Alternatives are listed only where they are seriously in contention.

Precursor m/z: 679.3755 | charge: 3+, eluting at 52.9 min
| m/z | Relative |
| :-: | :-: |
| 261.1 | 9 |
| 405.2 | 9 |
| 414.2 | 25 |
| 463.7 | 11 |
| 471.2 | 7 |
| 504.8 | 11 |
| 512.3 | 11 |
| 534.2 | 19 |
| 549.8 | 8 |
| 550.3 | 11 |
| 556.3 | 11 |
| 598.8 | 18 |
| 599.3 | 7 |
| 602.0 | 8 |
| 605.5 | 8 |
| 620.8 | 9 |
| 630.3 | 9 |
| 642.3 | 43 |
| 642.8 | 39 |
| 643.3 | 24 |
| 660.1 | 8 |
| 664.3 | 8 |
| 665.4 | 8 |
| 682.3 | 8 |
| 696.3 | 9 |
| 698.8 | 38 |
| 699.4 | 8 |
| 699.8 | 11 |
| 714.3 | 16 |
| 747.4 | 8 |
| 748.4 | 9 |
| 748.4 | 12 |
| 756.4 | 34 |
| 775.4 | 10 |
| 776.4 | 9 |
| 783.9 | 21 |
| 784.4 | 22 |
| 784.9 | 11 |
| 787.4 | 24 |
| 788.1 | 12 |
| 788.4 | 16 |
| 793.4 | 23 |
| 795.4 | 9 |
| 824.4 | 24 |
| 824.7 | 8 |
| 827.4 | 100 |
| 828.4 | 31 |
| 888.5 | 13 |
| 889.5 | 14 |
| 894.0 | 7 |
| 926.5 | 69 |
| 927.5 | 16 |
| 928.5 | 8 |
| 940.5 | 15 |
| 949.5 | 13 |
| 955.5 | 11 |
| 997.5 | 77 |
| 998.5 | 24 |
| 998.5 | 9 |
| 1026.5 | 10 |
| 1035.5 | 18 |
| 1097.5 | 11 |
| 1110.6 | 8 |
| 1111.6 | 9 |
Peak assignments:
  630.3 y5
  793.4 y6
  940.5 y7
  471.2 y7^2+
  997.5 y8
  1110.6 y9
  556.3 y9^2+
  605.5 y10^2+
  512.3 b5
  756.4 b7
  827.4 b8
  414.2 b8^2+
  926.5 b9
  463.7 b9^2+
  775.4 y6-18
  828.4 b8 iso1
  927.5 b9 iso1
  998.5 y8 iso1
Peptide: NGRLAMIAVLGFYFQHAK (prob. 90%)
Modifications: none
Mass error: +10.8 ppm
Explained intensity: 43%
Bonds covered: 8 of 17
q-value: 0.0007
Protein match: Chloroplast light-harvesting complex I protein (Lhca9, A8HPE0)

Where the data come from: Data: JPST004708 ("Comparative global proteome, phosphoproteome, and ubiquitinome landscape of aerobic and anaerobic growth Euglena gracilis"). Sample source (organism): Euglena gracilis. Sample conditions: strain: NIES-48; material: cells; treatment: aerobic; medium: nitrogen-free modified Cramer-Myers medium pH 3.5; extract: K-epsilon-GG ubiquitin remnant peptide enrichment; method: timsTOF HT, 60 min gradient, DDA. Cleavage enzyme: trypsin. Low-resolution MS/MS; allow 0.5 m/z on fragment masses.